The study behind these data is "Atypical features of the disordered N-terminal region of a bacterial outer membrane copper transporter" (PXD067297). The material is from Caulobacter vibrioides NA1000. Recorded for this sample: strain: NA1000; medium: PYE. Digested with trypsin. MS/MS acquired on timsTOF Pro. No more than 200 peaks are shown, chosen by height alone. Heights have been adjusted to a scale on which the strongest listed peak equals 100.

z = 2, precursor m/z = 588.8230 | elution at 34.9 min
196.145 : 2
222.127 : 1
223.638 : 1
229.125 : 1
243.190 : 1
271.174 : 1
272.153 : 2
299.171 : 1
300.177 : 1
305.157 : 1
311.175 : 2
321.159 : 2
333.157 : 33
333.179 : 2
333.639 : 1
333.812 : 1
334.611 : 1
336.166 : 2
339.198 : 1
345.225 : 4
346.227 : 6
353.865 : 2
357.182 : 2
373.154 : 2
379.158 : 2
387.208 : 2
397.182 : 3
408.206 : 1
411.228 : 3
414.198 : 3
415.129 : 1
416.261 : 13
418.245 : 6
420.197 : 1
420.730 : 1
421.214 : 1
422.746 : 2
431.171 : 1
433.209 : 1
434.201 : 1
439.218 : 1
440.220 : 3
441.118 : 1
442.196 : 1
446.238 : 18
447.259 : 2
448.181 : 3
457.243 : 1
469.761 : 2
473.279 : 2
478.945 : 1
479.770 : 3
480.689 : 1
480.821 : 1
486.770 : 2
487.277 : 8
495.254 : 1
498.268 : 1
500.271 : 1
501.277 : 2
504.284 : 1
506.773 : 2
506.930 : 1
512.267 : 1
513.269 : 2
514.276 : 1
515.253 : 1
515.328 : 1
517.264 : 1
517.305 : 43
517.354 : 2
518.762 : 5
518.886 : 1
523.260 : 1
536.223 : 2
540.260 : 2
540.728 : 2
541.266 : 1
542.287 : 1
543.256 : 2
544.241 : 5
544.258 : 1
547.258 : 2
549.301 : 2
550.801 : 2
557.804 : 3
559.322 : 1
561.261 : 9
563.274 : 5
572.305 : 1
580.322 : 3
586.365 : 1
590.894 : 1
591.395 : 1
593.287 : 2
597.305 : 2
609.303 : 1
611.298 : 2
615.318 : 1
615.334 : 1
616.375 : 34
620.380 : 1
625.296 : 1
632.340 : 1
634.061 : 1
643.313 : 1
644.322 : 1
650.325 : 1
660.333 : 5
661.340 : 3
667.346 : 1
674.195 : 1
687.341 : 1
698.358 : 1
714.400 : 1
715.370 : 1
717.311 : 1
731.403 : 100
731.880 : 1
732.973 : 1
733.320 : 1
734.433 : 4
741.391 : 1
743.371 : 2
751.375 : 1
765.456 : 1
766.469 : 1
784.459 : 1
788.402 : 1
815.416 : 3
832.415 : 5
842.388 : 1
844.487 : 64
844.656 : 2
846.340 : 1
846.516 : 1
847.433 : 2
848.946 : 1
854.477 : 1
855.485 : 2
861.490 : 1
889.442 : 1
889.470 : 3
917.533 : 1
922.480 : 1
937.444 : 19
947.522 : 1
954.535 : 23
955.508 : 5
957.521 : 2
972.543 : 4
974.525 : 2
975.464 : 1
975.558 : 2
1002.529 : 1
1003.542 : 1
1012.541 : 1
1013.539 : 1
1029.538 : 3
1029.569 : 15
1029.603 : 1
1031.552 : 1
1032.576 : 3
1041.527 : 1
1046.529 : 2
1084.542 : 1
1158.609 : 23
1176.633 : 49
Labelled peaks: 271.174 (y2-17), 299.171 (internal GQL), 300.177 (y6-17^2+), 305.157 (a3), 333.157 (b3), 345.225 (y3), 414.198 (internal GQLD), 416.261 (y4), 418.245 (a4), 422.746 (y8^2+), 446.238 (b4), 486.770 (y9^2+), 506.773 (y10-17^2+), 517.305 (y5), 543.256 (b5-18), 544.241 (b5-17), 544.258 (b5-18 isotope), 561.261 (b5), 616.375 (y6), 632.340 (a6), 643.313 (b6-17), 660.333 (b6), 661.340 (b6 isotope), 731.403 (y7), 743.371 (b7-18), 832.415 (b8), 844.487 (y8), 889.442 (b9), 954.535 (y9-18), 955.508 (y9-17), 972.543 (y9), 974.525 (a10), 1002.529 (b10), 1012.541 (y10-17), 1013.539 (y10-17 isotope), 1029.569 (y10), 1176.633 (p)
Candidates, best first:
  FGQLDVTAGLR (99%)
Error: +1.3 ppm
Share of listed intensity explained: 65%
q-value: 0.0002
Species: Caulobacter vibrioides
Measured neutral mass: 1175.631 Da